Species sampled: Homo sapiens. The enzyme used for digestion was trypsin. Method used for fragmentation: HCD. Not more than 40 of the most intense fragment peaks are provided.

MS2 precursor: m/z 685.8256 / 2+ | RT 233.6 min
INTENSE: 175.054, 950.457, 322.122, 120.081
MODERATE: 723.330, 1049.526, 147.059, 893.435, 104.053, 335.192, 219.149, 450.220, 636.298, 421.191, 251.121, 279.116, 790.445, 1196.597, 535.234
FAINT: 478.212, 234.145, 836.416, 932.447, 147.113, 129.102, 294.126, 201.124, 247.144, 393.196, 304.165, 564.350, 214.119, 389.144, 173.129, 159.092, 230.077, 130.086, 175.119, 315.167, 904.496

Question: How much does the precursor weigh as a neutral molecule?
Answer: 1369.637 Da = 2 × (m/z − 1.00728).

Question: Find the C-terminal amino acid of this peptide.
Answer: K, lysine.

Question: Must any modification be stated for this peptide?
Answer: Yes; carbamylation on the N-terminus.

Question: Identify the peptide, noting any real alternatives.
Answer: [+43.0058]-MFVGGLSWDTSK
Probability: 0.99

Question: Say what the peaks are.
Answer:
- 147.11: y1
- 234.15: y2
- 335.19: y3
- 450.22: y4
- 636.30: y5
- 723.33: y6
- 836.42: y7
- 893.44: y8
- 950.46: y9
- 1049.53: y10
- 1196.60: y11
- 175.05: b1
- 322.12: b2
- 421.19: b3
- 478.21: b4
- 535.23: b5
- 129.10: y1-H2O
- 130.09: y1-NH3
- 932.45: y9-H2O
- 147.06: a1
- 294.13: a2
- 393.20: a3
- 173.13: int. LS-CO
- 201.12: int. LS
- 214.12: int. VGG
- 219.15: int. FV-CO
- 247.14: int. FV
- 304.17: int. FVG
- 315.17: int. GGLS
- 389.14: int. SWD
- 104.05: immonium M
- 120.08: immonium F
- 159.09: immonium W

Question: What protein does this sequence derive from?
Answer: Heterogeneous nuclear ribonucleoprotein A/B (HNRNPAB, Q99729), residues 71 to 82.